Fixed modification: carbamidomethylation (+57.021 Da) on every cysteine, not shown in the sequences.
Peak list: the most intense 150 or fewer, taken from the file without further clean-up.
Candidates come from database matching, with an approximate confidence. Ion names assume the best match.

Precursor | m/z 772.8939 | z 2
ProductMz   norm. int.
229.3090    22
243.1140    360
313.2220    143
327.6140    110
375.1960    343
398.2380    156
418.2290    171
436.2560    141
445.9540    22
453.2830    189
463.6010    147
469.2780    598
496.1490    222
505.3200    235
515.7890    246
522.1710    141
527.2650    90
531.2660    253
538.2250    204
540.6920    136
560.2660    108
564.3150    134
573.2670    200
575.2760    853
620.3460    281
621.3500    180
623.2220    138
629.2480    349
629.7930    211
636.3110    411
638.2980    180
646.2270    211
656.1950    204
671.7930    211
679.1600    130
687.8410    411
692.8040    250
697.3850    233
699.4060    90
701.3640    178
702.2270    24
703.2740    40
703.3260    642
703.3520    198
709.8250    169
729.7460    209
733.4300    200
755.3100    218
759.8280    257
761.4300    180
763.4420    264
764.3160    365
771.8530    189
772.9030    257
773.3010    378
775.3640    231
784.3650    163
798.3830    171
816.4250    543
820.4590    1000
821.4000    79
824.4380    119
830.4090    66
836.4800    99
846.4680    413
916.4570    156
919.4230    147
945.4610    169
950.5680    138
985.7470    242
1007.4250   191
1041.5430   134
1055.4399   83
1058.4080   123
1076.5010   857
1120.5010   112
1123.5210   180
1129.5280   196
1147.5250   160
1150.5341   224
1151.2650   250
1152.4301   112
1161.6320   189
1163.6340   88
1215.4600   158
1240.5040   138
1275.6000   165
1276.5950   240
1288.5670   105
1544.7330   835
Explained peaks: {"1076.5010": "y9", "575.2760": "y5", "703.3260": "y6", "469.2780": "b5", "816.4250": "y7", "687.8410": "y12²⁺", "375.1960": "y3", "1276.5950": "y11 13C", "629.7930": "y11-NH3²⁺", "1129.5280": "y10-H2O", "638.2980": "y11²⁺", "945.4610": "y8", "1275.6000": "y11", "1147.5250": "y10", "398.2380": "b4", "1041.5430": "b10", "824.4380": "b8-H2O"}
Likeliest peptide: GIVQAMELQAEAER (very high)
Mods: none
Formula: C64H109N19O23S
Calculated monoisotopic mass: 1543.7664 Da
Matched intensity: 29%
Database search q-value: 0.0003
Protein: Band 7 domain-containing protein (CHLRE_19g750847v5, A0A2K3CNF3)
Location: 242-255
Organism: Chlamydomonas reinhardtii
Measured neutral mass: 1543.773 Da
Order not fixed by the main ion series: G1-I2, A12-R14

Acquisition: Enzymatic digestion was performed using trypsin. Instrument of acquisition: Q Exactive.